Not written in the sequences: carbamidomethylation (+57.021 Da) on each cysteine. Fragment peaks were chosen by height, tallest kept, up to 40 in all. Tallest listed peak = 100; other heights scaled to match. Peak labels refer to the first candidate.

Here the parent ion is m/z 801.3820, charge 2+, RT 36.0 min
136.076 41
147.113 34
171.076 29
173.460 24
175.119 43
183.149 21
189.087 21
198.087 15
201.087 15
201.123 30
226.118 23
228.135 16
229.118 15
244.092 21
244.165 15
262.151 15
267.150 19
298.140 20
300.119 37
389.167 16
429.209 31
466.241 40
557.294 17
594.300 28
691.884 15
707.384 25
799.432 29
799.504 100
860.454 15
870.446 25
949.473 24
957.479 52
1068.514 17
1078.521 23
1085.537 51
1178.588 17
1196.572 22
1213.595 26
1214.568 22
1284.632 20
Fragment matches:
- y(1) +R, 175.119
- y(2) +S, 262.151
- y(4) +GF, 466.241
- y(5) +Q, 594.300
- y(6) +L, 707.384
- y(7) +Y, 870.446
- y(8) +S, 957.479
- y(9) +Q, 1085.537
- y(10) +Q, 1213.595
- y(11) +A, 1284.632
- b(2) +ST, 189.087
- b(4) +EA, 389.167
- y(9)-17, 1068.514
- y(10)-17, 1196.572
- b(2)-18, 171.076
- b(3)-18, 300.119
- internal EA, 201.087
- imm Y, 136.076
Matches:
1. STEAQQSYLQGFSR | 0.99
Mods: none
Theoretical neutral mass: 1600.7481 Da
Intensity explained: 49%
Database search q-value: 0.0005
Measured neutral mass: 1600.749 Da
Termini: one end was not made by the enzyme
Residues whose order the peaks leave open: S1-T2, G11-F12

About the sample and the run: Sample details: organism: mouse gut microbiome with Escherichia coli spike-in; material: feces peptides spiked with E. coli peptides; treatment: 13C-labeled E. coli peptide spike-in; dose: 2 atom% 13C. Digest: trypsin. Recorded with HCD fragmentation (instrument: Orbitrap Fusion).